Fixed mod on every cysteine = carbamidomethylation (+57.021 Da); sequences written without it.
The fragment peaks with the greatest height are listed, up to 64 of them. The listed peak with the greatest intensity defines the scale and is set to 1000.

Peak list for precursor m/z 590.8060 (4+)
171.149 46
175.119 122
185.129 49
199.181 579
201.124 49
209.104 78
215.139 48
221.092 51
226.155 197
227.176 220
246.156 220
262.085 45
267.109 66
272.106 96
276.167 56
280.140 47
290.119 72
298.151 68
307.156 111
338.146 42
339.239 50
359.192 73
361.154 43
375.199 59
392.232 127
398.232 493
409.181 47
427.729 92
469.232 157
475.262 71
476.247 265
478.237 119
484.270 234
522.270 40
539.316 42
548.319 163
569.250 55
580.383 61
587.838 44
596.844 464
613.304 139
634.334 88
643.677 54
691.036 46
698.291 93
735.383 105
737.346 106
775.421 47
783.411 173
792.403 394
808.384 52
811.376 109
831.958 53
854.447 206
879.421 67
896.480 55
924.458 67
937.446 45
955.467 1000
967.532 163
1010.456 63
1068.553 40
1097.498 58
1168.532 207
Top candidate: ASMAAHELLEDPKLAGLHTEAR [99%]
PTMs: none
Monoisotopic mass: 2359.1954 Da
Mass error: -0.2 ppm
Share of listed intensity explained: 57%
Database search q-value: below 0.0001
Residues whose order the peaks leave open: A1-M3, E10-D11, G16-L17
Fragment assignments:
ion	m/z
y_1	175.12
int LA	185.13
int AH	209.10
int PK	226.16
y_2	246.16
int HE	267.11
b_3-H2O	272.11
int AAH	280.14
b_3	290.12
y_5-H2O++	298.15
y_5++	307.16
int AHE	338.15
int PKL	339.24
b_4	361.15
y_3	375.20
y_11+++	398.23
int AAHE	409.18
y_8++	427.73
y_9-H2O++	475.26
y_4	476.25
y_9++	484.27
y_10-H2O++	539.32
y_10++	548.32
b_6	569.25
int PKLAGL	580.38
y_11-H2O++	587.84
y_11++	596.84
y_5	613.30
y_17+++	643.68
y_19+++	691.04
b_7	698.29
y_14++	775.42
y_7	783.41
b_8	811.38
y_15++	831.96
y_8	854.45
y_16++	896.48
b_9	924.46
y_9	967.53
b_11	1168.53
Probably co-isolated: LIYGTCSVLR, 2+, precursor 591.32. Ions: b_2 227.18, y_5 634.33, y_6 735.38, y_7 792.40, y_8 955.47, y_9 1068.55

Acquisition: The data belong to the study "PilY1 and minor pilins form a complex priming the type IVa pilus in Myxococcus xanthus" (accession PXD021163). The sample was taken from Myxococcus xanthus DK 1622. The proteins underwent trypsin digestion. Acquisition instrument: Q Exactive.